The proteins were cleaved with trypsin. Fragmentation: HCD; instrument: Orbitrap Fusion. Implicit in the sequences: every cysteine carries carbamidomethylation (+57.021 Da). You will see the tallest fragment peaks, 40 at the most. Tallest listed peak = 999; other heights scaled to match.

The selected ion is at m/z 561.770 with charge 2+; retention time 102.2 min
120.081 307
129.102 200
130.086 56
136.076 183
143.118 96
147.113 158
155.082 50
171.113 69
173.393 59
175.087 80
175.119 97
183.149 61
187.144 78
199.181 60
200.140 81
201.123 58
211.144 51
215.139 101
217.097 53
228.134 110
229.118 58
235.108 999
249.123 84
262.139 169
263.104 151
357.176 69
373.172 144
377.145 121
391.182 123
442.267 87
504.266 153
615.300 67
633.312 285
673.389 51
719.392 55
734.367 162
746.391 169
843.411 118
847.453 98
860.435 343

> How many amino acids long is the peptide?
Residue count: 9.

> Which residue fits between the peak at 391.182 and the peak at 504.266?
Between the peaks lies a gap of 113.084, matching leucine or isoleucine (L/I), for which the residue mass is 113.084.

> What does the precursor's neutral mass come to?
Neutral mass: 1121.525 Da; formula: (m/z − 1.00728) × 2.

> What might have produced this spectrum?
DFNLEIEDK 0.99

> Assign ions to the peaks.
immonium F 120.081
y1-H2O 129.102
y1-NH3 130.086
y1 147.113
int(NL-CO) 200.140
int(NL) 228.134
a2 235.108
y2 262.139
b2 263.104
int(NLE) 357.176
y3-H2O 373.172
b3 377.145
y3 391.182
y4 504.266
y5-H2O 615.300
y5 633.312
y6 746.391
y7-NH3 843.411
y7 860.435